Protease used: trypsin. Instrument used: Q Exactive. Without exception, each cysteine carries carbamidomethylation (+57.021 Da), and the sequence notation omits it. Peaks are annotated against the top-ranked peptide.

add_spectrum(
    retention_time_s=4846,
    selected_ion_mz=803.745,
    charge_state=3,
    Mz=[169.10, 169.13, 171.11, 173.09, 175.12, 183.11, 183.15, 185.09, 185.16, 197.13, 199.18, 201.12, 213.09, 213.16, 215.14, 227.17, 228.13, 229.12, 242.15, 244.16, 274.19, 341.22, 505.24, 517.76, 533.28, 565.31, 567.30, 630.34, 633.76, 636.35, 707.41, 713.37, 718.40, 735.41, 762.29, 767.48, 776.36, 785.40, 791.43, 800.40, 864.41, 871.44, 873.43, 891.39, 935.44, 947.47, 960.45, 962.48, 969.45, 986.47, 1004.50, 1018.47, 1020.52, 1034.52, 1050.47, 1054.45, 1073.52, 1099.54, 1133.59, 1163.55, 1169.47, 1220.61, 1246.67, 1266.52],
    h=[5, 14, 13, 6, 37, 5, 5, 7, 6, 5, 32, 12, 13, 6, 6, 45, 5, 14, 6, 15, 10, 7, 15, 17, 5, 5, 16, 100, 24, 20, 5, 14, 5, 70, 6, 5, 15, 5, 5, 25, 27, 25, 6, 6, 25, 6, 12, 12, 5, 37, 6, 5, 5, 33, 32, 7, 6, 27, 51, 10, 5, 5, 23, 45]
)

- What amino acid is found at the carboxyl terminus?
  Residue: arginine (R).

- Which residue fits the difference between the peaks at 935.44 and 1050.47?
  The two peaks differ by 115.03; this matches aspartate (D), residue mass 115.03.

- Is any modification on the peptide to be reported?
  Yes, oxidation on M17.

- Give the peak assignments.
  y1 +R at 175.12, y2 +V at 274.19, y4 +CV at 533.28, y5 +P at 630.34, y7 +SM[Oxidation] at 864.41, y8 +A at 935.44, y9 +D at 1050.47, y10 +I at 1163.55, b2 +GI at 171.11, b6 at 636.35, b7 +V at 735.41, b10 +PSD at 1034.52, b10++ at 517.76, b11 +V at 1133.59, b11++ at 567.30, b12 +I at 1246.67, y6-CH4SO at 713.37, y7-CH4SO at 800.40, y8-CH4SO at 871.44, y9-CH4SO at 986.47, a3 at 244.16, a7 at 707.41, VP-CO internal at 169.13, PS internal at 185.09, VI-CO internal at 185.16, VP internal at 197.13, II-CO internal at 199.18, ID-CO internal at 201.12, VI internal at 213.16, IT internal at 215.14, II internal at 227.17, NL internal at 228.13, ID internal at 229.12

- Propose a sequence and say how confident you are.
  GITNLHVPSDVIIDASM[Oxidation]PCVVR (confidence 99%)